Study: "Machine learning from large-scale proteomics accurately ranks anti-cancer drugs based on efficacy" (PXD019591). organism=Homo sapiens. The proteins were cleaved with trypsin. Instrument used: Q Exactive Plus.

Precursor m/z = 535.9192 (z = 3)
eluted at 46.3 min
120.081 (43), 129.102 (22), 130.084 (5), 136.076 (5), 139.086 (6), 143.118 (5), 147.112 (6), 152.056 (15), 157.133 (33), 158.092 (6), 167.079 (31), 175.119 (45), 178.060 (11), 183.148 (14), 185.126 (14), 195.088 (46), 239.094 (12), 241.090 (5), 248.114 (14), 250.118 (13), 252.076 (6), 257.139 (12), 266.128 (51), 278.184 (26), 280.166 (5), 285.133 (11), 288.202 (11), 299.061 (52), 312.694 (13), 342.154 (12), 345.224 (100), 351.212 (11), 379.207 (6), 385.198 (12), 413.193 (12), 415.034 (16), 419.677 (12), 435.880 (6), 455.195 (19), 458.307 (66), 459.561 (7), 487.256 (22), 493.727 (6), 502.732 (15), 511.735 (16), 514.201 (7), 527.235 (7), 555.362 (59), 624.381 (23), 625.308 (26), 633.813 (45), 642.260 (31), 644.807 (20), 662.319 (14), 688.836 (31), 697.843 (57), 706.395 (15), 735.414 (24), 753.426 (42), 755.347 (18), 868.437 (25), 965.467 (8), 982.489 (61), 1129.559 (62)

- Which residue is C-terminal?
  Arginine, symbol R.

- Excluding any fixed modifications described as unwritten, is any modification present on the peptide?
  Yes. Reportable: phosphorylation on S9.

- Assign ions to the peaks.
  imm F: 120.081
a2: 157.133
y1-NH3: 158.092
y1: 175.119
b2: 185.126
internal GH: 195.088
internal HF-CO: 257.139
y5++: 278.184
internal HF: 285.133
y2: 288.202
y6-H3PO4++: 312.694
internal GHF: 342.154
y3: 345.224
a4: 351.212
b4: 379.207
internal AGHF: 413.193
y4: 458.307
internal HFND: 514.201
y5: 555.362
y6-H3PO4: 624.381
y11-H3PO4++: 633.813
y12-H3PO4++: 662.319
y13-H3PO4++: 697.843
y7-H3PO4: 753.426
b7: 755.347
y9-H3PO4: 982.489
y10-H3PO4: 1129.559

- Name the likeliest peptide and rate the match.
  IAGHFNDES(+79.97)PLGLR 99%

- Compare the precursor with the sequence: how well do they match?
  m/z calculated: 535.9189. Resulting error: +0.6 ppm.

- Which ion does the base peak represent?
  m/z 345.224 is due to y3, that is, the last 3 residues (GLR), charge 1+.

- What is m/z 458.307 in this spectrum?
  The signal at m/z 458.307 corresponds to y4, namely the last 4 residues (LGLR), charge 1+.

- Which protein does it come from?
  Rho guanine nucleotide exchange factor 2 (ARHGEF2, Q92974), residues 155 to 168.